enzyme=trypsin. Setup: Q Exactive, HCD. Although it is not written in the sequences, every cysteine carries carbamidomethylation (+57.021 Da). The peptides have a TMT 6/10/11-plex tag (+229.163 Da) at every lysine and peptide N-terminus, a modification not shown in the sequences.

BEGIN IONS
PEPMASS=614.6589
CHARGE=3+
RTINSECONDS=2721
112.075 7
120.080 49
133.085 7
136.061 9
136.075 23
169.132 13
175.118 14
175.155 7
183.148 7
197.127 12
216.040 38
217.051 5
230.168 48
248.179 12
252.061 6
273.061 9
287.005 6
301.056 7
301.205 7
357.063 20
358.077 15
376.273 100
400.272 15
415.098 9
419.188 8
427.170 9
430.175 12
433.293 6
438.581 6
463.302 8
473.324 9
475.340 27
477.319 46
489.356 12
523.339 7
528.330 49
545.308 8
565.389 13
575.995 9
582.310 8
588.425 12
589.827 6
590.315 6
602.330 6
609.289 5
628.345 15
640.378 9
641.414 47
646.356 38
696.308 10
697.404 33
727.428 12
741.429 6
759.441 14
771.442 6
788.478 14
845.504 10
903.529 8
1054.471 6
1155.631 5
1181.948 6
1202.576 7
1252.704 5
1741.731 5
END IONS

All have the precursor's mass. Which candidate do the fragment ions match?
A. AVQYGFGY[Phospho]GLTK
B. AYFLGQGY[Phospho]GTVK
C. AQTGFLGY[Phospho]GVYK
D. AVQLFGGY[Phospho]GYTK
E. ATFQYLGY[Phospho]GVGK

(D)

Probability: 0.99
Peak assignments: y1 at 376.273; y2 at 477.319; y3 at 640.378; y4 at 697.404; y7 at 1054.471; b1 at 301.205; b2 at 400.272; b3 at 528.330; b4 at 641.414; b5 at 788.478; b6 at 845.504; b9 at 1202.576; internal GY[Phospho]-CO at 273.061; internal GY[Phospho] at 301.056; internal GGY[Phospho] at 358.077; internal GGY[Phospho]G at 415.098; F immonium at 120.080; Y immonium at 136.075; Y(ph) immonium at 216.040; tag ion at 230.168